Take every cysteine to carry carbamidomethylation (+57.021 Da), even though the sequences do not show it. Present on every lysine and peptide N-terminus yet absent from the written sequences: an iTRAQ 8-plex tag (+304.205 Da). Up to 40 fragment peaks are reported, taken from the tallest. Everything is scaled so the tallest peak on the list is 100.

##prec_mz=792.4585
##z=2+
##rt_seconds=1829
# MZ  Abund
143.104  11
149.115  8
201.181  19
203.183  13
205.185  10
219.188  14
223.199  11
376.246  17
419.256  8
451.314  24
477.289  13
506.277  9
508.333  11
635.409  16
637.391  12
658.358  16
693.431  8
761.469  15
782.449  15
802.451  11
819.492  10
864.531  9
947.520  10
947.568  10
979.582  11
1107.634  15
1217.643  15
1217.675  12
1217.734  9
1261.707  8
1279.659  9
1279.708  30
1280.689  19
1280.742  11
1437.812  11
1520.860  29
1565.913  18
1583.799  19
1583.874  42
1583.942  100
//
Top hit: NSVTLQWK [strong, 90%]
Mods: only the fixed ones; Molecular formula: C58[13C]14H118N18[15N]2O19; Calculated monoisotopic mass: 1582.9293 Da; Precursor error: -16.9 ppm; Matched intensity: 13%; Protein: Titin (TTN, A0ABI8A553); Species: Felis catus; Precursor neutral mass: 1582.902 Da; Residues the ladder does not order: T4-L5
Fragment annotation: [(451.31, "y1"), (637.39, "y2"), (979.58, "y5"), (802.45, "b5-NH3"), (819.49, "b5"), (506.28, "b2"), (419.26, "b1")]

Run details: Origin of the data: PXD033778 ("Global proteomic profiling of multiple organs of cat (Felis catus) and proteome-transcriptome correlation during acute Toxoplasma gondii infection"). The biological source of the sample is Felis catus. Sample conditions: time: 7 days post-infection. The proteins were cleaved with trypsin. Measurements were performed with TripleTOF 5600 as the instrument.